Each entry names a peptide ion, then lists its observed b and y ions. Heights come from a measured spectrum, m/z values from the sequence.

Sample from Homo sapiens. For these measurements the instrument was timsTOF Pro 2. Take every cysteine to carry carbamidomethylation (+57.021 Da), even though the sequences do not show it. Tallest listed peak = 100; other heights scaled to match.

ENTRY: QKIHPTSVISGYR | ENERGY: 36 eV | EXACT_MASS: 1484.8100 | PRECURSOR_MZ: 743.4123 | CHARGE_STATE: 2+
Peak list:
370.245	41 b3
507.304	8 b4
792.436	26 b7
882.468	16 y8
979.521	100 y9
1116.580	8 y10
1229.664	23 y11

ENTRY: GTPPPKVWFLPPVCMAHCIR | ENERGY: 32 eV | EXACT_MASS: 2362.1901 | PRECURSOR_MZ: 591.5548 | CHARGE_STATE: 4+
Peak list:
448.234	35 y3
474.204	15 y7²⁺
572.265	38 y9²⁺
620.791	100 y10²⁺
677.333	38 y11²⁺
787.370	58 y6
947.401	30 y7
1010.546	14 b9
1240.575	45 y10

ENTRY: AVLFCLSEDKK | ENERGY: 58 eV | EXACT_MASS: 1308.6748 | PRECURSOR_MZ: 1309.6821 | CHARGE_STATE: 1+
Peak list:
284.197	15 b3
390.235	18 y3
431.265	33 b4
519.277	90 y4
591.296	79 b5
606.309	100 y5
704.380	15 b6
719.393	32 y6
791.412	43 b7
879.424	57 y7
1026.492	28 y8
1035.482	49 b9
1139.577	38 y9

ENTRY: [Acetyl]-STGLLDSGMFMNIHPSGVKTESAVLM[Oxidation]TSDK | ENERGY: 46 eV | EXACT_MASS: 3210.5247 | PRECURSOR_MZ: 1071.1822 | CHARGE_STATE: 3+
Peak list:
288.119	100 b3
401.203	76 b4
629.314	95 b6
1197.567	58 y11
1220.089	12 y22²⁺
1349.630	26 y25²⁺
1406.172	28 y26²⁺
1475.703	72 b28²⁺

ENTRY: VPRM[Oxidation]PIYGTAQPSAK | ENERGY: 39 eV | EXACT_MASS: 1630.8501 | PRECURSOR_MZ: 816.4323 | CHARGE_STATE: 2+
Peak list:
500.265	55 b4
530.293	31 y5
597.318	27 b5
601.330	97 y6
1035.547	53 y10
1102.571	34 b10
1132.600	100 y11

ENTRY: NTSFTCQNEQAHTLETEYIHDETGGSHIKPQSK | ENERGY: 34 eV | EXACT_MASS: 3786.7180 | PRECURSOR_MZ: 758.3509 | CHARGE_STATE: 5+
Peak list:
419.251	21 y7²⁺
459.256	56 y4
519.788	18 y10²⁺
551.246	28 b5
570.312	52 y11²⁺
587.351	37 y5
634.833	23 y12²⁺
692.347	30 y13²⁺
700.435	9 y6
837.494	36 y7
898.950	45 y16²⁺
953.378	58 b8
1078.516	100 y19²⁺
1139.617	33 y11
1185.582	9 y21²⁺
1254.112	18 y22²⁺
1268.659	10 y12
1353.660	19 y24²⁺

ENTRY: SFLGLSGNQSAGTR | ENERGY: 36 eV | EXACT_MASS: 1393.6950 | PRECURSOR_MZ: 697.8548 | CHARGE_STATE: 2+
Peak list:
404.225	11 y4
790.380	26 y8
990.496	44 y10
991.484	63 b10
1062.521	100 b11
1119.543	15 b12
1220.591	39 b13

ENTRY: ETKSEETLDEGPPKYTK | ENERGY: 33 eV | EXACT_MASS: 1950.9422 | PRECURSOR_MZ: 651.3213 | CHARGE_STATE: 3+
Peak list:
367.216	77 y6²⁺
395.727	96 y7²⁺
403.182	63 b7²⁺
411.224	70 y3
446.225	31 b4
460.248	90 y8²⁺
517.761	71 y9²⁺
574.303	97 y10²⁺
575.267	33 b5
581.759	50 b10²⁺
624.827	77 y11²⁺
636.372	33 y5
689.348	70 y12²⁺
704.310	34 b6
733.424	100 y6
753.870	41 y13²⁺
790.446	66 y7
797.386	43 y14²⁺
805.357	73 b7
861.433	50 y15²⁺
1033.468	36 b9
1034.515	54 y9
1316.585	30 b12

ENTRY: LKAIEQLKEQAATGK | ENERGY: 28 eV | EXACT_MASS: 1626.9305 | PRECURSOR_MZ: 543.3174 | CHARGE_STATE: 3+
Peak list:
537.301	100 y10²⁺
555.350	20 b5
575.315	30 y6
601.822	47 y11²⁺
658.364	20 y12²⁺
693.883	81 y13²⁺
704.357	22 y7
757.930	61 y14²⁺
832.452	36 y8
1073.595	9 y10
1202.638	41 y11

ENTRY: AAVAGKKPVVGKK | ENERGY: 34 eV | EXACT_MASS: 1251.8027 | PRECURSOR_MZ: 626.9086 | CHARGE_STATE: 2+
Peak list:
242.150	16 b3
332.229	60 y3
431.298	36 y4
530.366	31 y5
626.398	63 b7
627.419	18 y6
755.514	54 y7
822.520	98 b9
883.609	39 y8
940.630	100 y9
978.609	15 b11
1011.667	16 y10